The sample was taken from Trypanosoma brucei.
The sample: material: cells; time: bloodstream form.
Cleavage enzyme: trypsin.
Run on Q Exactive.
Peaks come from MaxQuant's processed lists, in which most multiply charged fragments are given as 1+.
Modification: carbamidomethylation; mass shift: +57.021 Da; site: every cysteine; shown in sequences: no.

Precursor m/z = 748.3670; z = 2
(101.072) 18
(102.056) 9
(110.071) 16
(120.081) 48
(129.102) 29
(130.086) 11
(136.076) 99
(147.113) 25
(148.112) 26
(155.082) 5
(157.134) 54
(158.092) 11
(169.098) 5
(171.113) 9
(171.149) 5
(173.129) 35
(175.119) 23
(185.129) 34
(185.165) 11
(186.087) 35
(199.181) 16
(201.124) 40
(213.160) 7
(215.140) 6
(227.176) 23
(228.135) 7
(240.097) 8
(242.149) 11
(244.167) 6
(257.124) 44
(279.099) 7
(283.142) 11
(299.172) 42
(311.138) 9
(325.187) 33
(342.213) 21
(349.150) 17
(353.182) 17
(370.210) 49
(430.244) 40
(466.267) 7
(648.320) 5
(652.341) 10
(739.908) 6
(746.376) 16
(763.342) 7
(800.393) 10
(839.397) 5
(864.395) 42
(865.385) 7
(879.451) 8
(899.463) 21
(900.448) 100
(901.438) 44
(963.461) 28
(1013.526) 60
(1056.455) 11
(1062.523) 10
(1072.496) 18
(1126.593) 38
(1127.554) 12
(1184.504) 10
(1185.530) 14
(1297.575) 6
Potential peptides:
#1 AINAYVTDM[Oxidation]APWK: high
Molecular formula: C68H102N16O20S; Matched intensity: 40%; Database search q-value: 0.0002; Species: Trypanosoma brucei; Observed mass: 1494.719 Da
Ion assignments: 147.113 (y1 +K); 430.244 (y3 +PW); 648.320 (y5 +M[Oxidation]A); 763.342 (y6 +D); 864.395 (y7 +T); 963.461 (y8 +V); 185.129 (b2 +AI); 299.172 (b3 +N); 370.210 (b4 +A); 129.102 (y1-H2O); 130.086 (y1-NH3); 800.393 (y7-CH4SO); 899.463 (y8-CH4SO); 1062.523 (y9-CH4SO); 353.182 (b4-NH3); 157.134 (a2); 342.213 (a4); 349.150 (internal NAY); 136.076 (imm Y)